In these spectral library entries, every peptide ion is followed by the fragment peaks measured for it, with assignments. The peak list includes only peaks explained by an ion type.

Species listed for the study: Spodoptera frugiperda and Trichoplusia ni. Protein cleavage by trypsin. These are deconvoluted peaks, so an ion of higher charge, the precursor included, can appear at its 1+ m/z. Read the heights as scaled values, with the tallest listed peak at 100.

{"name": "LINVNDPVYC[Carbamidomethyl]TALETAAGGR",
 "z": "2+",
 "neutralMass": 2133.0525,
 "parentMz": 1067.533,
 "peaks": [[186.124, 13, "int NV-CO"], [199.180, 16, "a2"], [214.118, 6, "int NV"], [227.175, 15, "b2"], [341.220, 25, "b3"], [360.204, 3, "y4"], [431.235, 4, "y5"], [532.284, 14, "y6"], [774.415, 4, "y8"], [845.450, 5, "y9"], [946.481, 5, "y10"], [1106.529, 33, "y11"], [1269.600, 39, "y12"], [1465.715, 100, "y14"]]}
Assignment confidence: 0.99

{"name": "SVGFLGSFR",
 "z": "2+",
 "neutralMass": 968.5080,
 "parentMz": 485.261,
 "peaks": [[120.081, 3, "immonium F"], [158.093, 3, "y1-NH3"], [159.113, 51, "a2"], [175.119, 4, "y1"], [177.102, 3, "int GF-CO"], [187.108, 13, "b2"], [205.097, 2, "int GF"], [244.129, 7, "b3"], [305.162, 1, "y2-NH3"], [363.203, 3, "a4"], [391.199, 1, "b4"], [392.195, 1, "y3-NH3"], [409.218, 2, "y3"], [449.213, 2, "y4-NH3"], [466.241, 24, "y4"], [562.302, 1, "y5-NH3"], [579.325, 25, "y5"], [726.396, 7, "y6"], [783.415, 100, "y7"]]}
Assignment confidence: 0.99

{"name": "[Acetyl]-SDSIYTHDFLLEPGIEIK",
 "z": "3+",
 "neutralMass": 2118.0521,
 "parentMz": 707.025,
 "peaks": [[120.081, 6, "immonium F"], [129.102, 3, "y1-H2O"], [147.113, 4, "y1"], [155.082, 4, "int PG"], [215.139, 3, "int LE-CO"], [227.066, 8, "b2-H2O"], [227.176, 2, "int LL"], [243.134, 5, "int LE"], [253.093, 3, "int HD"], [260.197, 7, "y2"], [268.168, 4, "int PGI"], [300.155, 3, "int GIE"], [304.115, 3, "a3"], [314.099, 13, "b3-H2O"], [316.150, 3, "int DSI"], [332.109, 9, "b3"], [354.142, 3, "int THD"], [371.229, 7, "y3-H2O"], [389.241, 6, "y3"], [397.209, 24, "int LEPG"], [402.179, 2, "int YTH"], [427.182, 8, "b4-H2O"], [445.194, 7, "b4"], [502.326, 3, "y4"], [510.294, 10, "int PGIEI"], [517.205, 5, "int YTHD"], [559.346, 7, "y5"], [638.387, 3, "y6-H2O"], [656.399, 100, "y6"], [767.430, 13, "y7-H2O"], [785.442, 16, "y7"], [846.360, 2, "b7"], [898.525, 22, "y8"], [961.393, 33, "b8"], [1011.612, 5, "y9"], [1080.467, 8, "a9"], [1108.459, 58, "b9"], [1193.550, 4, "a10"], [1221.543, 49, "b10"], [1273.696, 4, "y11"], [1334.624, 8, "b11"], [1463.658, 4, "b12"], [1674.870, 7, "y14"]]}
Assignment confidence: 0.90
Not ruled out: [Acetyl]-SDSIYTHDFLLEPGLEIK (prob. 0.05)

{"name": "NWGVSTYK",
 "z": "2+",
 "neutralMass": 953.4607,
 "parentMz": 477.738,
 "peaks": [[129.102, 9, "y1-H2O"], [130.086, 4, "y1-NH3"], [136.076, 10, "immonium Y"], [147.113, 15, "y1"], [157.097, 2, "int GV"], [159.092, 19, "immonium W"], [273.135, 60, "a2"], [284.103, 8, "b2-NH3"], [301.130, 9, "b2"], [310.177, 14, "y2"], [411.224, 7, "y3"], [498.257, 34, "y4"], [597.325, 12, "y5"], [654.346, 100, "y6"], [823.405, 17, "y7-NH3"], [840.433, 7, "y7"]]}
Assignment confidence: 0.99

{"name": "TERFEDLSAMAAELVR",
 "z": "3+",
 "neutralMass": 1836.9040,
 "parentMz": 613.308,
 "peaks": [[120.081, 2, "immonium F"], [175.090, 7, "int AM-CO"], [175.119, 10, "y1"], [201.124, 4, "int LS"], [203.086, 8, "int AM"], [272.127, 2, "int AAE"], [274.188, 5, "y2"], [387.273, 12, "y3"], [480.723, 3, "b8-H2O++"], [489.729, 3, "b8++"], [490.233, 3, "b8++ 13C"], [516.243, 4, "b9-H2O++"], [516.317, 28, "y4"], [525.252, 7, "b9++"], [587.352, 72, "y5"], [658.390, 100, "y6"], [663.323, 2, "b5"], [778.336, 53, "b6"], [789.429, 61, "y7"], [860.466, 28, "y8"], [891.420, 16, "b7"], [947.504, 21, "y9"], [960.441, 29, "b8-H2O"], [978.461, 13, "b8"], [1021.493, 20, "a9"], [1049.492, 79, "b9"], [1180.535, 4, "b10"]]}
Assignment confidence: 0.99